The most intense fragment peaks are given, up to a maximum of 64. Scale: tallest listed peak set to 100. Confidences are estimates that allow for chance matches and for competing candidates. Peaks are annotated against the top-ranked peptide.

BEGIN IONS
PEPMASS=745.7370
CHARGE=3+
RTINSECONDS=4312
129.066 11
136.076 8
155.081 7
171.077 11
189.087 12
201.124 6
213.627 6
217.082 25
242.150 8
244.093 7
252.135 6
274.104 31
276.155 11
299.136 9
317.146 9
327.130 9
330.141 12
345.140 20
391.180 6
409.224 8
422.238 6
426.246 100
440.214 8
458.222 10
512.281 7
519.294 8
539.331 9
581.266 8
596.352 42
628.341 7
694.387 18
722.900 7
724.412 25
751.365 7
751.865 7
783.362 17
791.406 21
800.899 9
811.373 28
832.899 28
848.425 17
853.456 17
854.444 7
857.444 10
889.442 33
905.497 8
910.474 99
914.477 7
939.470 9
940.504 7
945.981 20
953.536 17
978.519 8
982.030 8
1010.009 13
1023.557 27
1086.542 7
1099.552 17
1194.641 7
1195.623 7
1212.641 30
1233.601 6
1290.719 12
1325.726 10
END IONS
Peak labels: 426.25 (y4), 213.63 (y4++), 539.33 (y5), 596.35 (y6), 724.41 (y7), 853.46 (y8), 910.47 (y9), 1023.56 (y10), 512.28 (y10++), 1290.72 (y13), 694.39 (y14++), 722.90 (y15++), 953.54 (y20++), 982.03 (y21++), 330.14 (b4), 581.27 (b7), 791.41 (b9), 848.43 (b10), 1099.55 (b13), 1212.64 (b14), 1325.73 (b15), 409.22 (y4-NH3), 1194.64 (b14-H2O), 1195.62 (b14-NH3), 155.08 (internal GP), 252.14 (internal GPP), 422.24 (internal PGPIG), 519.29 (internal PPGPIG)
Candidates: {"GSQGPPGPIGPPGLIGEQGIPGPR": "99%"}
Mods: none
Elemental formula: C99H159N29O30
Mass error: +3.8 ppm
Bonds covered: 14 of 23
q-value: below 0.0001
Species: Mus musculus
Looks chimeric with: TDGALLVNAM[+15.9949]FFKPHWDEK, 3+, precursor 745.70. Ions: 217.08 (b2), 274.10 (b3), 276.16 (y2), 345.14 (b4), 391.18 (y3), 458.22 (b5), 811.37 (y6), 939.47 (y7), 1086.54 (y8), 1233.60 (y9)

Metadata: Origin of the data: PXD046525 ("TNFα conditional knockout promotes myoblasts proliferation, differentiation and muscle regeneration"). Species sampled: Mus musculus. Sample details: material: primary myoblasts; genotype: floxed control (Tnf flox); time: 2 days differentiation; extract: nuclear protein fraction. For digestion, trypsin was used. Run on Orbitrap Exploris 480, fragmented with HCD.